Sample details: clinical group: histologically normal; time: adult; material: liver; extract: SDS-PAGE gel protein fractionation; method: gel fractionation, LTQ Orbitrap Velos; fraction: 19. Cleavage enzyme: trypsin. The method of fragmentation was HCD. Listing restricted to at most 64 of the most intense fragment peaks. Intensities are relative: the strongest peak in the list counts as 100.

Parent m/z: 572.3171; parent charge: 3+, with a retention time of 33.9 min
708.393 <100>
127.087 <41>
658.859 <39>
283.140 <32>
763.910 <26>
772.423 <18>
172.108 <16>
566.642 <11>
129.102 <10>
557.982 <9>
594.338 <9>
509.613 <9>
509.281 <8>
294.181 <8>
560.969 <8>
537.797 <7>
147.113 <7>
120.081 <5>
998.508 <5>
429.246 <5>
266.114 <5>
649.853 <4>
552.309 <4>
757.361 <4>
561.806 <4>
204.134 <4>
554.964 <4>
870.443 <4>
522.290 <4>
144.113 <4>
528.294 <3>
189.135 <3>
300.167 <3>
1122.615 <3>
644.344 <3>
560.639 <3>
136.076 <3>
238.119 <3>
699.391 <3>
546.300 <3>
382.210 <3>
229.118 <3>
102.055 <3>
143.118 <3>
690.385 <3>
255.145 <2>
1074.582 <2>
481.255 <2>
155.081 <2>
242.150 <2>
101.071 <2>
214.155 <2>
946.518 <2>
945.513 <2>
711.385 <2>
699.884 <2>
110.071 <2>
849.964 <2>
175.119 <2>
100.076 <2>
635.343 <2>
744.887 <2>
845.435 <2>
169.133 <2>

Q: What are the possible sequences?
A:
#1 (carb)-KQVEILNRYPHFK (0.99)

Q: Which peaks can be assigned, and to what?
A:
147.113 y1
294.181 y2
528.294 y4
481.255 y7^2
1074.582 y8
537.797 y8^2
658.859 y10^2
708.393 y11^2
772.423 y12^2
172.108 b1
300.167 b2
711.385 b11^2
129.102 y1-18
649.853 y10-18^2
699.391 y11-18^2
699.884 y11-17^2
763.910 y12-17^2
283.140 b2-17
382.210 b3-17
144.113 a1
566.642 precursor-17^3
229.118 VE internal
101.071 immonium Q
102.055 immonium E
110.071 immonium H
120.081 immonium F
136.076 immonium Y

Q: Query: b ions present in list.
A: b1, b2 and b11.

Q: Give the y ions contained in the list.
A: y1, y2, y4, y7, y8, y10, y11 and y12.